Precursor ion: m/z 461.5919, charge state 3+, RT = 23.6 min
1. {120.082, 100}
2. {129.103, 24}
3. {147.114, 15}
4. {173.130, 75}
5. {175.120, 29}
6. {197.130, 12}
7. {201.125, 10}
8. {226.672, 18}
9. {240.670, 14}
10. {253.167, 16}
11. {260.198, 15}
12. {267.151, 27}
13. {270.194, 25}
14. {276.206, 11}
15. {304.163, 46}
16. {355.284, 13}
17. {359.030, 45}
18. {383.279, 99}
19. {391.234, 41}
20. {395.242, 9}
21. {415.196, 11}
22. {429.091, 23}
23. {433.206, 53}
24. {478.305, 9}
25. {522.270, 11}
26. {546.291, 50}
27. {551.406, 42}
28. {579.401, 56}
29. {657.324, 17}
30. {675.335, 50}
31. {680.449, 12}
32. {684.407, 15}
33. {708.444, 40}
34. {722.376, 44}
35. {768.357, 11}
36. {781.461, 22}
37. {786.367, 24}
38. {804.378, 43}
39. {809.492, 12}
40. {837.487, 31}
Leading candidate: IRIPVEELEER 99%
Modifications: none
Error: -1.9 ppm
Matched intensity: 57%
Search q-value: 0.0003
Species: Kuenenia stuttgartiensis
Precursor neutral mass: 1381.754 Da
Fragment matches: 175.120: y1, 197.130: internal PV, 240.670: b4²⁺, 253.167: b2-NH3, 270.194: b2, 304.163: y2, 355.284: a3, 383.279: b3, 415.196: y3-H2O, 433.206: y3, 546.291: y4, 551.406: a5, 579.401: b5, 657.324: y5-H2O, 675.335: y5, 680.449: a6, 708.444: b6, 786.367: y6-H2O, 804.378: y6, 809.492: a7, 837.487: b7

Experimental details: organism=Candidatus Kuenenia stuttgartensis. The sample: run type: fraction series; strain: CSTR1; material: cell extract; extract: size exclusion fraction F3 (0.5 mL); fraction: F3. Digestion was done with trypsin. MS instrument: Orbitrap Fusion | fragmentation: HCD.